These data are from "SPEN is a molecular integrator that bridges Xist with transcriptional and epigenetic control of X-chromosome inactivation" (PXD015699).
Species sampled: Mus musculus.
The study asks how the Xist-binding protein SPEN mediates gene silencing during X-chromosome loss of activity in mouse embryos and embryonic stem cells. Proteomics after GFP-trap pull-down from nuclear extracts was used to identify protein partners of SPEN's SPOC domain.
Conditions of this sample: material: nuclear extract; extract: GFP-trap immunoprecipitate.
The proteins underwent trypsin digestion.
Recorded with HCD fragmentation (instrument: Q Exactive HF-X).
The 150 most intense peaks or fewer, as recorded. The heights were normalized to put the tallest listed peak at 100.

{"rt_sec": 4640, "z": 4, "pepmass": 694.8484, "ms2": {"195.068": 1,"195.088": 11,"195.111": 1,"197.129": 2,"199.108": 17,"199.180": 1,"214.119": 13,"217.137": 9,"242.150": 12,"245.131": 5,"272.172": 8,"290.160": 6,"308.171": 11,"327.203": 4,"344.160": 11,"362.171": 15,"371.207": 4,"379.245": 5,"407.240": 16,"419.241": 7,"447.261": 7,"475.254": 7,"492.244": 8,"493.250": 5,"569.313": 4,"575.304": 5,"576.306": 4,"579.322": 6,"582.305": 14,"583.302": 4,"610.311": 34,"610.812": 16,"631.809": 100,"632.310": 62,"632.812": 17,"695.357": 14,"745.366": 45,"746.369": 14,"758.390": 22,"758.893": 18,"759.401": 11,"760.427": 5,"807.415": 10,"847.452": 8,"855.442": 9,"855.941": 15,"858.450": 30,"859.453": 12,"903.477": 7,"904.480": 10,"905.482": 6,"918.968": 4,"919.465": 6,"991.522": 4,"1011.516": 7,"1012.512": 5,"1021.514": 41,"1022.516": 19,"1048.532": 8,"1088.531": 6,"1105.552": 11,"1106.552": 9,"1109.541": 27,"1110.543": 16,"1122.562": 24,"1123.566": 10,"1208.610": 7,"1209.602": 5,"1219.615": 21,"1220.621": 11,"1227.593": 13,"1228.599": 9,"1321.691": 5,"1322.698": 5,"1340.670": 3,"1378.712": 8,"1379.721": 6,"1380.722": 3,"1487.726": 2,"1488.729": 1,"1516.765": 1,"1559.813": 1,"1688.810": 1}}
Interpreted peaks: 569.313 [y4+]; 1011.516 [y8+]; 1227.593 [y10+]; 1340.670 [y11+]; 1487.726 [y12+]; 214.119 [b2+]; 327.203 [b3+]; 1122.562 [y9-H2O+]; 1012.512 [y8+ M+1]; 1123.566 [y9-H2O+ M+1]; 1228.599 [y10+ M+1]; 1488.729 [y12+ M+1]
Candidate sequences:
- NVLQFTEEKEAFISEEEIAKYMK (very likely, 90%)
Mods: none; Molecular formula: C125H194N28O41S; Monoisotopic mass: 2775.3677 Da; Error: -1.2 ppm; Bond coverage: 7 of 22; From protein: Chromosome alignment-maintaining phosphoprotein 1 (Champ1, Q8K327); Location: 671-693; Organism: Mus musculus; Residues the ladder does not order: N1-V2, Q4-A11, S14-E15, E16-A19, K20-K23
Likely co-fragmented peptide: GIPTYIYYFPR, 2+, precursor 695.37. Ions: 272.172 [y2+]; 419.241 [y3+]; 582.305 [y4+]; 745.366 [y5+]; 858.450 [y6+]; 1021.514 [y7+]; 1219.615 [y9+]